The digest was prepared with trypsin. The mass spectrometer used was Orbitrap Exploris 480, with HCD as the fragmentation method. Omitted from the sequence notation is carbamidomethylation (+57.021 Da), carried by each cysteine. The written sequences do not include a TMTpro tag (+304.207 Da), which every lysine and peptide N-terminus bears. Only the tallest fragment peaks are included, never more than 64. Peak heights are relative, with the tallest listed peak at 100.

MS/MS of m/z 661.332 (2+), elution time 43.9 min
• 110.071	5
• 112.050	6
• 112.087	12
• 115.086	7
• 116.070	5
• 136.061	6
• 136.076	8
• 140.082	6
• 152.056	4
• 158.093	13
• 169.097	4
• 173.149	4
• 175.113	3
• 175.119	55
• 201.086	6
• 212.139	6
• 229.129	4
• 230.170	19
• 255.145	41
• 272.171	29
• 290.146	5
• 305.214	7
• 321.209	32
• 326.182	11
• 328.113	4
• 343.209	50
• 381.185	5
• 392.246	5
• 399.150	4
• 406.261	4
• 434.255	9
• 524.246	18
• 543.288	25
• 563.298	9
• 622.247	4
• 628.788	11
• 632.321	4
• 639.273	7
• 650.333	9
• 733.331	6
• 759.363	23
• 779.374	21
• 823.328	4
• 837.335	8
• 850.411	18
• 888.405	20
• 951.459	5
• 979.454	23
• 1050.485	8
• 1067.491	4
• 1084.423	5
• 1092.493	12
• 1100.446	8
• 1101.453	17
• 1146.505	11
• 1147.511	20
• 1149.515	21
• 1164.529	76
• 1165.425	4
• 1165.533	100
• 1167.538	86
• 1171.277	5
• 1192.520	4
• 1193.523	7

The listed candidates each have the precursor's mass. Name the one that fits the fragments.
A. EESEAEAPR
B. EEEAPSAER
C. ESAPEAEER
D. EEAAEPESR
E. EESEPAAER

A, which is EESEAEAPR. Ion types: b and y; matched: 13 for A, 5 for B, 3 for C, 5 for D and 8 for E.

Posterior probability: 0.99
Fragment annotation:
112.087,immonium R-NH3
158.093,y1-NH3
175.119,y1
255.145,y2-NH3
272.171,y2
305.214,cleaved tag
326.182,y3-NH3
343.209,y3
406.261,a1
434.255,b1
543.288,y5
563.298,b2
632.321,b3-H2O
650.333,b3
759.363,y7
779.374,b4
850.411,b5
888.405,y8
951.459,a6
979.454,b6
1050.485,b7